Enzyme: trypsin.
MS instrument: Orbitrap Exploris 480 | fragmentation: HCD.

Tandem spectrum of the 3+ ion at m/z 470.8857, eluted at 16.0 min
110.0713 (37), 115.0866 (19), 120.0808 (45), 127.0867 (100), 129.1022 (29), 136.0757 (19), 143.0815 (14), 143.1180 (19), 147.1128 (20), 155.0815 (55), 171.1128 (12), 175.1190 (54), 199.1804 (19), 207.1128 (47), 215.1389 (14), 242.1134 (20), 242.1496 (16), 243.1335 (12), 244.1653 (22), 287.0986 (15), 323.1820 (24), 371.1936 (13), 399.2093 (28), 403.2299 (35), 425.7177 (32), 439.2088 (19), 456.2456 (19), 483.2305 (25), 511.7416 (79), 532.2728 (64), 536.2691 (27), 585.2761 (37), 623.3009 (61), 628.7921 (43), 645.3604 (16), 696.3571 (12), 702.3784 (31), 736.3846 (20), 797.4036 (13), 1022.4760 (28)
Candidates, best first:
1. GPSFGN[Deamidated]NISHSHR (prob. 95%)
Modifications: deamidation on N6
Molecular formula: C59H87N21O20
Monoisotopic mass: 1409.6436 Da
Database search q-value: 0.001
From protein: Large ribosomal subunit protein bL28 (rpmB1, A0A2A2UEZ5)
Protein's organism: Streptomyces albidoflavus
Neutral mass: 1409.635 Da
Peaks accounted for: y1 at 175.1190 | y3 at 399.2093 | y4 at 536.2691 | y5 at 623.3009 | y6 at 736.3846 | y7++ at 425.7177 | y8++ at 483.2305 | y9 at 1022.4760 | y9++ at 511.7416 | y10++ at 585.2761 | y11++ at 628.7921 | b2 at 155.0815 | b3 at 242.1134 | a2 at 127.0867 | int(GN[Deamidated]N) at 287.0986 | immonium H at 110.0713 | immonium F at 120.0808